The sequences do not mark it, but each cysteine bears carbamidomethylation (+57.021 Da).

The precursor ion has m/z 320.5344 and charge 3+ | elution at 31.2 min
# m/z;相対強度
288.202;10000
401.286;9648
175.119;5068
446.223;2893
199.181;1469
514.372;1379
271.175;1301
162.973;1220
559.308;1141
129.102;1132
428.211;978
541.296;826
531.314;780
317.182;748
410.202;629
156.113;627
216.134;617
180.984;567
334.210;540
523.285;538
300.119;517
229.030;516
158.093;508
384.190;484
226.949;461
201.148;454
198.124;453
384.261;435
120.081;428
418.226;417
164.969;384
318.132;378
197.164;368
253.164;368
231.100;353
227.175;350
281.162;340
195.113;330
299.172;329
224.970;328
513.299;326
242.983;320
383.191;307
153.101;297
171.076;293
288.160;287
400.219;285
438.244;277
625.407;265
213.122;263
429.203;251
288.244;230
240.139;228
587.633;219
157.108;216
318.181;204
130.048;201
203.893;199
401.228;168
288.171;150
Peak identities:
  288.202 y2
  401.286 y3
  175.119 y1
  446.223 b4
  199.181 int LL-CO
  514.372 y4
  271.175 y2-NH3
  559.308 b5
  428.211 b4-H2O
  541.296 b5-H2O
  531.314 a5
  317.182 b3
  216.134 b2
  300.119 int STE-H2O
  158.093 y1-NH3
  201.148 y3++
  198.124 b2-H2O
  384.261 y3-NH3
  418.226 a4
  318.132 int STE
  227.175 int LL
  299.172 b3-H2O
  625.407 y5-H2O
  157.108 y1-H2O
Match: KSTELLIR 99%
Modified residues: none
Theoretical neutral mass: 958.5811 Da
Precursor error: +0.2 ppm
Bond coverage: 6 of 7
Measured neutral mass: 958.581 Da

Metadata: Sample source (organism): Homo sapiens. Conditions of this sample: material: frontal cortex; clinical group: Alzheimer's disease. Digestion of the proteins employed Lys-N. The spectra come from Orbitrap Eclipse, and fragmentation was by HCD.